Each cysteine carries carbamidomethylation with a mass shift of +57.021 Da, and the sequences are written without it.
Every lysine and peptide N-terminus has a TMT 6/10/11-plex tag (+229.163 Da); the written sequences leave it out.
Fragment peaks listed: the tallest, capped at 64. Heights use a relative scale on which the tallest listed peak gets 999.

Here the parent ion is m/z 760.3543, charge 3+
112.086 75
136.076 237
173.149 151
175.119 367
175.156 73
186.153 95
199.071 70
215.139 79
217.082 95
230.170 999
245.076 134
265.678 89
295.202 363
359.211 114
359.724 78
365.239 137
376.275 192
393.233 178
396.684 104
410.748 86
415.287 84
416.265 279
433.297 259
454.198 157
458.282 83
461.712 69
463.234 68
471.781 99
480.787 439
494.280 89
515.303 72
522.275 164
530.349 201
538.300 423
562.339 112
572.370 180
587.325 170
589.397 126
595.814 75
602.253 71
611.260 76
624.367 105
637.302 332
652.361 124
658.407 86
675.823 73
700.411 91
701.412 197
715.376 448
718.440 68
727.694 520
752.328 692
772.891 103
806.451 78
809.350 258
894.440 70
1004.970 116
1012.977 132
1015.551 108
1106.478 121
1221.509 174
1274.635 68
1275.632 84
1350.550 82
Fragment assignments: 112.086 = immonium R-NH3 | 136.076 = immonium Y | 175.119 = y1 | 217.082 = internal ED-CO | 230.170 = intact tag | 245.076 = internal ED | 295.202 = y3^2 | 359.724 = y4^2 | 365.239 = a1 | 393.233 = b1 | 415.287 = internal GK | 416.265 = y5^2 | 471.781 = y6-H2O^2 | 480.787 = y6^2 | 494.280 = a2 | 522.275 = b2 | 538.300 = y7^2 | 572.370 = y3-NH3 | 589.397 = y3 | 595.814 = y8^2 | 637.302 = b3 | 701.412 = y4-NH3 | 715.376 = y11-H3PO4^2 | 718.440 = y4 | 727.694 = precursor-H3PO4^3 | 752.328 = b4 | 772.891 = y12-H3PO4^2 | 809.350 = b5 | 1106.478 = b8-H3PO4 | 1221.509 = b9-H3PO4 | 1350.550 = b10-H3PO4
Hits:
  YEDDGIS[+79.9663]DDEIEGKR | 99%
Elemental formula: C87[13C]8H150N21[15N]2O39P
Matched intensity: 68%
Cleavages seen: 12 of 14
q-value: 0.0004
Protein: Lysine-specific demethylase 2A (KDM2A, Q9Y2K7)
Protein positions: 22-36
Organism: Homo sapiens
Stretches of unproven order: I6-S7, G13-K14

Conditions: The specimen is from Homo sapiens. Sample conditions: material: biliary tract cancer cells; strain: KKU-100; time: 15 min; extract: Fe(III)-IMAC phosphopeptide enrichment. Digestion enzyme: trypsin. The instrument was Q Exactive.